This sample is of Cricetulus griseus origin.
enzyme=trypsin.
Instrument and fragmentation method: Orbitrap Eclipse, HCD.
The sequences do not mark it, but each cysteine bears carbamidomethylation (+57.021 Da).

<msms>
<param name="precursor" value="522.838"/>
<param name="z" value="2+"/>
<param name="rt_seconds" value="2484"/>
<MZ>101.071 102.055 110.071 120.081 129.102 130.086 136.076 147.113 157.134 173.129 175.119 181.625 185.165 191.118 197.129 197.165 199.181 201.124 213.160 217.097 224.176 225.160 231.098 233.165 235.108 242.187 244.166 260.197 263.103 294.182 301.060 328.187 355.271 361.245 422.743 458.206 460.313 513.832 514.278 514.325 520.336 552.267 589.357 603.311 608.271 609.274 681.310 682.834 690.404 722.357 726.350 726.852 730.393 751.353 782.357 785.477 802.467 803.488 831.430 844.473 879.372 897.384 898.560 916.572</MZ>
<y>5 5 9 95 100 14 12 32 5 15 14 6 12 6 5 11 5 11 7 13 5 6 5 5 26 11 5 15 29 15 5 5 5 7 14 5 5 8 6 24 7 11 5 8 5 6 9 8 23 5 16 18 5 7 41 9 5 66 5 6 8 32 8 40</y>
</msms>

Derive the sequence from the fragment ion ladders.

Neutral mass 1043.661 Da (precursor m/z 522.838, 2+).

The y ladder begins at 19.018 (water plus a proton) and is read from the C-terminus:
y1 147.113: +128.095 = K
y2 260.197: +113.084 = L/I
y3 361.245: +101.048 = T
y4 460.313: +99.068 = V
y5 589.357: +129.044 = E
y6 690.404: +101.047 = T
y7 803.488: +113.084 = L/I
y8 916.572: +113.084 = L/I
Spacing between the final y ion and MH+: 128.10 = K

b ladder, starting at 1.007 for a proton, read from the N-terminus:
b2 242.187: +241.180 = a gap that fits K + L/I (order open)
b3 355.271: +113.084 = L/I
b? 785.477: +430.206 = an unassigned stretch
b? 898.560: +113.083 = L/I
What is left from the last b ion to MH+ less water: 128.10 = K

Answer: the peptide is KLLTEVTLK, with calculated mass 1043.659 Da. These steps cannot tell L from I.

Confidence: 99%
Fragment annotation:
m/z 102.055: E immonium
m/z 129.102: y1-18
m/z 130.086: y1-17
m/z 147.113: y1
m/z 224.176: b2-18
m/z 225.160: b2-17
m/z 242.187: b2
m/z 260.197: y2
m/z 355.271: b3
m/z 361.245: y3
m/z 460.313: y4
m/z 513.832: parent-18^2
m/z 514.325: parent-17^2
m/z 589.357: y5
m/z 690.404: y6
m/z 785.477: b7
m/z 803.488: y7
m/z 898.560: b8
m/z 916.572: y8